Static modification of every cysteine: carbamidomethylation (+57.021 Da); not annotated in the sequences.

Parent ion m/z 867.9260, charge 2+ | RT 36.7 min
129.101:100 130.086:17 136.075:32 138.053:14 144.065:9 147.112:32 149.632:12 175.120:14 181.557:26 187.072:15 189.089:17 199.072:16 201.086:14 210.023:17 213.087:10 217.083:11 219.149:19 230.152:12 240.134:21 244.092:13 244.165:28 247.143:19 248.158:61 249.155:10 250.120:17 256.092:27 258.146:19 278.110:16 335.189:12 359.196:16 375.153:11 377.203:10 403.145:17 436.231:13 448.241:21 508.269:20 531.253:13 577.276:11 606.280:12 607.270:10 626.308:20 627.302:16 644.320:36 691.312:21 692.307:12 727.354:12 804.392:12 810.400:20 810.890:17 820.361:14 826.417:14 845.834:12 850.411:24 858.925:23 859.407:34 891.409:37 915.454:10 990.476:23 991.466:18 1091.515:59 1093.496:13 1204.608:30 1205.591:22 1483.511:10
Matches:
1. DTGEKLTVAENEAETK 99%
Mods: none
Mass error: +3.2 ppm
Matched intensity: 63%
Bonds covered: 14 of 15
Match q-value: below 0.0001
Source protein: Bifunctional glutamate/proline--tRNA ligase (EPRS1, P07814)
Protein positions: 1385-1400
Taxon: Homo sapiens
Neutral mass: 1733.837 Da
Order taken from the database: G3-E4
Identified fragments:
129.101 100 y1-H2O
130.086 17 y1-NH3
136.075 32 ?
138.053 14 ?
144.065 9 ?
147.112 32 y1
149.632 12 ?
175.120 14 ?
181.557 26 ?
187.072 15 int GE
189.089 17 a2
199.072 16 b2-H2O
201.086 14 int AE
210.023 17 ?
213.087 10 ?
217.083 11 b2
219.149 19 ?
230.152 12 y2-H2O
240.134 21 int EK-H2O
244.092 13 int EN
244.165 28 ?
247.143 19 ?
248.158 61 y2
249.155 10 ?
250.120 17 ?
256.092 27 b3-H2O
258.146 19 int EK
278.110 16 ?
335.189 12 ?
359.196 16 y3-H2O
375.153 11 ?
377.203 10 y3
403.145 17 b4
436.231 13 ?
448.241 21 y4
508.269 20 ?
531.253 13 ?
577.276 11 y5
606.280 12 ?
607.270 10 ?
626.308 20 b6-H2O
627.302 16 b6-NH3
644.320 36 b6
691.312 21 y6
692.307 12 ?
727.354 12 b7-H2O
804.392 12 ?
810.400 20 y15^2
810.890 17 ?
820.361 14 y7
826.417 14 b8-H2O
845.834 12 ?
850.411 24 ?
858.925 23 parent-H2O^2
859.407 34 parent-NH3^2
891.409 37 y8
915.454 10 b9
990.476 23 y9
991.466 18 ?
1091.515 59 y10
1093.496 13 ?
1204.608 30 y11
1205.591 22 ?
1483.511 10 ?

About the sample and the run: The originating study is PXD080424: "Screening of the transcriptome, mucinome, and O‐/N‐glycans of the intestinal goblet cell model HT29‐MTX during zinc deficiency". The sample originates from Homo sapiens. Digestion of the proteins employed trypsin. Acquisition details: instrument Orbitrap Eclipse, fragmentation HCD.